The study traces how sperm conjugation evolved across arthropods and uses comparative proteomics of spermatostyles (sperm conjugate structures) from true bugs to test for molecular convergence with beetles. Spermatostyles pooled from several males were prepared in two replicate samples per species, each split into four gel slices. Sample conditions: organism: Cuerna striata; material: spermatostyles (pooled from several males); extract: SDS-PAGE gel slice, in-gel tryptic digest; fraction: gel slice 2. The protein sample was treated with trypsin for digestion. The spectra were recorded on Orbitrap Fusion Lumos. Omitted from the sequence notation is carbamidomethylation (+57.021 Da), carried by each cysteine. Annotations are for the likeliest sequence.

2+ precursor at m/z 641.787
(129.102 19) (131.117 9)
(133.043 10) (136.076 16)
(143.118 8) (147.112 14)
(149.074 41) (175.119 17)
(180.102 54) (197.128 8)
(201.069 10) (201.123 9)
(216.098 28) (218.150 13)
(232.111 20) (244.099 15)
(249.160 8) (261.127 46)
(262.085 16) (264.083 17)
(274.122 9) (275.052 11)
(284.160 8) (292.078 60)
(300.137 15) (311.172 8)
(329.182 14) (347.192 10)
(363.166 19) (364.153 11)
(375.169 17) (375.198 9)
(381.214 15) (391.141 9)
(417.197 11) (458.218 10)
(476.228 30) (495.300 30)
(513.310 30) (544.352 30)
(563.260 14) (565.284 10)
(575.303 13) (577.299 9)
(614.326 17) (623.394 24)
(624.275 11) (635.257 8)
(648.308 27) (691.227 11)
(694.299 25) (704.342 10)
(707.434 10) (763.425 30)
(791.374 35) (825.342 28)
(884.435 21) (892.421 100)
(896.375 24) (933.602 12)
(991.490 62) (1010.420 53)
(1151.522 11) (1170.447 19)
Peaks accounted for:
- 147.112: y1 +K
- 218.150: y2 +A
- 347.192: y3 +E
- 476.228: y4 +E
- 575.303: y5 +V
- 704.342: y6 +E
- 791.374: y7 +S
- 892.421: y8 +T
- 991.490: y9 +V
- 1151.522: y10 +C
- 292.078: b2 +MC
- 391.141: b3 +V
- 129.102: y1-H2O
- 201.123: y2-NH3
- 329.182: y3-H2O
- 458.218: y4-H2O
- 264.083: a2
- 417.197: internal VTSE
- 133.043: immonium C(cam)
Best match: MCVTSEVEEAK
Estimated confidence: moderate, 75%
Other possibilities: anything else [very weak, 25%]
Precursor neutral mass: 1281.559 Da